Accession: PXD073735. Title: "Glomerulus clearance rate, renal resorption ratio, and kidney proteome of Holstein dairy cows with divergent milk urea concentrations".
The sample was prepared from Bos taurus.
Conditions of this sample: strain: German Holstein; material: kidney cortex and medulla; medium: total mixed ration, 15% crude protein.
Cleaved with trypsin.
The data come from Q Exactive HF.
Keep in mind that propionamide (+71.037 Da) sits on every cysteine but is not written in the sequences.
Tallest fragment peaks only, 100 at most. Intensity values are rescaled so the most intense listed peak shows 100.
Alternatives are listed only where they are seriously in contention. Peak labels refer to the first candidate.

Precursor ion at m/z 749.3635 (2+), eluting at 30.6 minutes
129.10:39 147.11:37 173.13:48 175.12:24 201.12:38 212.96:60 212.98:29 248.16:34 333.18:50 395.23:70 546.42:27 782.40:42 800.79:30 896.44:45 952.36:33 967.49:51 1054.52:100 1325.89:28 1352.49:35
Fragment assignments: 147.11 y1; 248.16 y2; 395.23 y3; 782.40 y7; 896.44 y8; 967.49 y9; 1054.52 y10; 201.12 b2; 129.10 y1-H2O; 173.13 a2
Possible sequences:
- LSDQSANSNSVFTK	very strong, 99%
Error: +1.2 ppm | Share of listed intensity explained: 61% | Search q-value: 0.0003 | Source protein: Tax1-binding protein 1 homolog (TAX1BP1, Q2KJE0) | Taxon: Bos taurus | Neutral mass: 1496.712 Da